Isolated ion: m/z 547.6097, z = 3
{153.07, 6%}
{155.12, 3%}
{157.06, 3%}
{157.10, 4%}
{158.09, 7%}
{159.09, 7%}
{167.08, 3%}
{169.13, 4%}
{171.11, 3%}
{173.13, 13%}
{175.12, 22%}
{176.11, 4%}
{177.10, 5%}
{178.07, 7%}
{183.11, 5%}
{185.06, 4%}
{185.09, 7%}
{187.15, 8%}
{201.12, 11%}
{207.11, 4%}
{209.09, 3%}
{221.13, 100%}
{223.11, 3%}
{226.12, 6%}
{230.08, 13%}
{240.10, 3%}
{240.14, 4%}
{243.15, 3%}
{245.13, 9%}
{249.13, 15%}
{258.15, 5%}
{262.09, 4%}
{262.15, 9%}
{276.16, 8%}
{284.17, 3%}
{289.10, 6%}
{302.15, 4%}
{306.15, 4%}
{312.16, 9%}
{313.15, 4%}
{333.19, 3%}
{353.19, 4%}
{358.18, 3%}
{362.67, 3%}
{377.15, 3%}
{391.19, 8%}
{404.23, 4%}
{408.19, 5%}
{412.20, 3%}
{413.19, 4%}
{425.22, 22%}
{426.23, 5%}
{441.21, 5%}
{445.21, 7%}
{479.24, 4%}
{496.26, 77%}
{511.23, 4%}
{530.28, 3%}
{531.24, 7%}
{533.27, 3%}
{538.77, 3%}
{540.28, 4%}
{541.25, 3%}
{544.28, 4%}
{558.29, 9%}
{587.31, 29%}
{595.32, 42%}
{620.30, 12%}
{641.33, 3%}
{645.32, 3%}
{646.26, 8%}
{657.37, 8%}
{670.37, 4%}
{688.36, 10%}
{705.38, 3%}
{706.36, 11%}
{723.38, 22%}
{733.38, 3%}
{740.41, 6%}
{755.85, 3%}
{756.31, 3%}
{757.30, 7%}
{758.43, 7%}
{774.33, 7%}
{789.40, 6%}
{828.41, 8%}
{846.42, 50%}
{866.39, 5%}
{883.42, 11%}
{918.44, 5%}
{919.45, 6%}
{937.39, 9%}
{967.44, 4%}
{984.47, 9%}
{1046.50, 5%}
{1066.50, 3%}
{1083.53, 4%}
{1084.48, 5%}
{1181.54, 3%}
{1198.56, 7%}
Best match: LSNKDVTC[+57.0215]QVAYSR [99%]
Mods: carbamidomethylation on C8 | Molecular formula: C68H113N21O24S | Intensity explained: 40% | Bond coverage: 11 of 13 | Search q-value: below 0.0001 | Species: Bombyx mori | Measured neutral mass: 1639.807 Da
Labelled peaks:
175.12  y1
262.15  y2
425.22  y3
496.26  y4
595.32  y5
723.38  y6
883.42  y7
984.47  y8
1083.53  y9
1198.56  y10
201.12  b2
558.29  b5
918.44  b8
1046.50  b9
158.09  y1-NH3
245.13  y2-NH3
408.19  y3-NH3
705.38  y6-H2O
706.36  y6-NH3
353.19  y6-H2O^2+
866.39  y7-NH3
967.44  y8-NH3
1066.50  y9-NH3
533.27  y9-H2O^2+
1181.54  y10-NH3
755.85  y13-NH3^2+
183.11  b2-H2O
740.41  b7-H2O
173.13  a2
358.18  internal NKD
445.21  internal SNKD
Another precursor seems to contribute: TFGTTPVDEK, charge 2, m/z 547.77; its peaks: b2 249.13, y2 276.16, b3 306.15, y3 391.19, y5 587.31, y6 688.36, y7 789.40, y8 846.42

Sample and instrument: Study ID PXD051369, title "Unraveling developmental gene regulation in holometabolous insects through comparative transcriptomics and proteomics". Sample: Bombyx mori. Conditions of this sample: material: whole animal; time: egg, freshly laid (white); stage: egg. Digestion of the proteins employed trypsin. Measured on Orbitrap Exploris 480 (HCD).